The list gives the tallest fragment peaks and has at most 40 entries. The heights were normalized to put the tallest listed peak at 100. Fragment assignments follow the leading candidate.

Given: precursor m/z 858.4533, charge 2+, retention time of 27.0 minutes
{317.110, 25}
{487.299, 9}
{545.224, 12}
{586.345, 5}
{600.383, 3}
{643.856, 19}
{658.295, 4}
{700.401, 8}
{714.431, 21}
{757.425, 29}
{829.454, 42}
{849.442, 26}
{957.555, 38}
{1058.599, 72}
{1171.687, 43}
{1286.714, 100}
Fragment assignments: {"b3": 317.11, "y4": 487.30, "b5": 545.22, "y10(2+)": 586.35, "y5": 600.38, "y11(2+)": 643.86, "b6": 658.30, "y12(2+)": 700.40, "y6": 714.43, "y13(2+)": 757.43, "y7": 829.45, "precursor-H2O(2+)": 849.44, "y8": 957.56, "y9": 1058.60, "y10": 1171.69, "y11": 1286.71}
Peptide call: SDNIDLTKDNLALQR, probability 99%
Modifications: none | Elemental formula: C71H122N22O27 | Calculated monoisotopic mass: 1714.8850 Da | Matched intensity: 100% | Order not fixed by the main ion series: S1-D2, A12-R15

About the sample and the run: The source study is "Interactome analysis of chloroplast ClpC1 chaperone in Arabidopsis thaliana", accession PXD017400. The sample analysed here came from Arabidopsis thaliana. Sample conditions: material: rosette leaf, StrepTactin affinity eluate. Proteins were subjected to digestion with trypsin. Analysis was carried out on Q Exactive.